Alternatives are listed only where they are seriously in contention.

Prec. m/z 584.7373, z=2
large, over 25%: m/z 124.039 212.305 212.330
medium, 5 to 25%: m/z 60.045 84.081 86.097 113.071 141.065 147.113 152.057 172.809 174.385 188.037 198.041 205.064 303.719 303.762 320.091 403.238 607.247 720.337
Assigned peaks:
y1	147.113
y5	607.247
y6	720.337
b2	205.064
b3	320.091
b2-CH4SO	141.065
imm(S)	60.045
imm(K-NH3)	84.081
imm(L/I)	86.097
Ranking: {"GM[Oxidation]DELSDEEK": "very likely"}
Mods: oxidation on M2
Molecular formula: C45H73N11O23S
Calculated mass: 1167.4601 Da
Matched intensity: 24%
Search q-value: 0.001
Neutral mass: 1167.460 Da
Cleavage: one end was not made by the enzyme
Order not shown by the fragments: G1-M2, S6-E9

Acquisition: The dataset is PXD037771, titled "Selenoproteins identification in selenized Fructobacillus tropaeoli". The sample under study is from Fructobacillus tropaeoli. Sample conditions: strain: CRL 2034; material: cell-free extract; medium: MRSf; time: 24 h growth; extract: size-exclusion chromatography selenium peak fraction, trypsin digest. Digestion enzyme: trypsin. The mass spectrometer used was Q Exactive HF, with HCD as the fragmentation method.